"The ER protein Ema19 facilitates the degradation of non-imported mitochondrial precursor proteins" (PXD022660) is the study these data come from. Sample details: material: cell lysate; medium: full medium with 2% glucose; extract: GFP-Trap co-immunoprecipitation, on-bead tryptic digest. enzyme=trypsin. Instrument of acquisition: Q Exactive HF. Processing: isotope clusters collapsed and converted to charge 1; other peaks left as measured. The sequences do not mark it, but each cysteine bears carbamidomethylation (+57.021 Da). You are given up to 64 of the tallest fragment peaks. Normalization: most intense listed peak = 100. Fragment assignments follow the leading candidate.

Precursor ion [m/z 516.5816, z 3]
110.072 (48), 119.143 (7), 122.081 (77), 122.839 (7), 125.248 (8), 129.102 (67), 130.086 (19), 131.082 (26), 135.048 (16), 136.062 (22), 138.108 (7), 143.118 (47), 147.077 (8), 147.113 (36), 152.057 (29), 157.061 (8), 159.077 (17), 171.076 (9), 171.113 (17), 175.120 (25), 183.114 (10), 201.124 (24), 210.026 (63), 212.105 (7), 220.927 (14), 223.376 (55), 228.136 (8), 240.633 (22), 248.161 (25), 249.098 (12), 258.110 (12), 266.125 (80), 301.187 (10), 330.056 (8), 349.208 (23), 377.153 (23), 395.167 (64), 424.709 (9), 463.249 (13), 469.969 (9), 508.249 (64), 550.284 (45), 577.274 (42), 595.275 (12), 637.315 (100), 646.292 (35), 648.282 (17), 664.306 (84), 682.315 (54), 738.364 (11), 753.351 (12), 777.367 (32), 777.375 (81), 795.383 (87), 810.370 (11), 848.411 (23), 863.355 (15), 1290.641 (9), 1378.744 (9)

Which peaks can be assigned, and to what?
147.11 y1 +K, 248.16 y2 +T, 349.21 y3 +T, 463.25 y4 +N, 550.28 y5 +S, 637.32 y6 +S, 738.36 y7 +T, 795.38 y8 +G, 266.13 b2 +HQ, 395.17 b3 +E, 508.25 b4 +I, 595.28 b5 +S, 682.32 b6 +S, 753.35 b7 +A, 810.37 b8 +G, 129.10 y1-H2O, 130.09 y1-NH3, 777.38 y8-H2O, 848.41 y9-H2O, 424.71 y9-H2O^2+, 249.10 b2-NH3, 377.15 b3-H2O, 577.27 b5-H2O, 664.31 b6-H2O, 131.08 internal SA-CO, 159.08 internal SA, 183.11 internal IS-H2O, 201.12 internal IS, 258.11 internal QE, 110.07 imm(H)

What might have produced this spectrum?
HQEISSAGTSSNTTK (firm, 99%)

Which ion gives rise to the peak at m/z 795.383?
mz=795.383; ion=y8; description=the last 8 residues (GTSSNTTK), charge 1+

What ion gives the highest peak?
m/z: 637.315 | Ion: y6 | Description: the last 6 residues (SSNTTK), charge 1+

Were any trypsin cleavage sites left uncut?
Zero missed sites.